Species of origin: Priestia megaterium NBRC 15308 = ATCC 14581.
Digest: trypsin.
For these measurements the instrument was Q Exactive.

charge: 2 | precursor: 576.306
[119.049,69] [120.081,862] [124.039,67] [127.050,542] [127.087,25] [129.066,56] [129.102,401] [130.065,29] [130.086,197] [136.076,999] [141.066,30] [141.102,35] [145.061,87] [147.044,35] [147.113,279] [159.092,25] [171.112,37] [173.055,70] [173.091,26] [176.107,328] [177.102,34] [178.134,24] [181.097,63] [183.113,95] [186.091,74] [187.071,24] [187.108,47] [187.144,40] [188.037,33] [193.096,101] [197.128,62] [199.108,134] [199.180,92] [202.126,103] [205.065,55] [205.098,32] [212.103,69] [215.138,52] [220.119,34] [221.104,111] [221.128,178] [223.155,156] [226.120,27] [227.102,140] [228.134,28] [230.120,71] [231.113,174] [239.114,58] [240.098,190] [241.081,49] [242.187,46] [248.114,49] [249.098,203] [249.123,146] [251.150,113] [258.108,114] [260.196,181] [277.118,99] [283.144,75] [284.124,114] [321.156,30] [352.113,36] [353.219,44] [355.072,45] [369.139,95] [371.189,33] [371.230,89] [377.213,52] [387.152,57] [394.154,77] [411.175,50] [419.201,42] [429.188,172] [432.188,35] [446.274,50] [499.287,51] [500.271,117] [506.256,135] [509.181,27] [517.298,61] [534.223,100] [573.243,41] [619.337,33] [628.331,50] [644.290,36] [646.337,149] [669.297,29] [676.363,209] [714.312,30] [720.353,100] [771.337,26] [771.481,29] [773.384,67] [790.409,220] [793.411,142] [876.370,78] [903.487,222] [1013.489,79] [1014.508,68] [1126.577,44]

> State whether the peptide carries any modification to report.
No, nothing to report.

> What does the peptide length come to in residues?
10 residues long.

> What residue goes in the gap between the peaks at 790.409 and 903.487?
The gap is 113.078, which matches leucine or isoleucine (L/I), residue mass 113.084.

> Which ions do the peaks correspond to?
imm F = 120.081 | a2 = 221.128 | b2-H2O = 231.113 | b2 = 249.123 | y3 = 377.213 | y4 = 506.256 | y5 = 619.337 | y6 = 676.363 | y7-NH3 = 773.384 | y7 = 790.409 | y8 = 903.487

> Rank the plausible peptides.
FTLNGLETTR (high, 99%)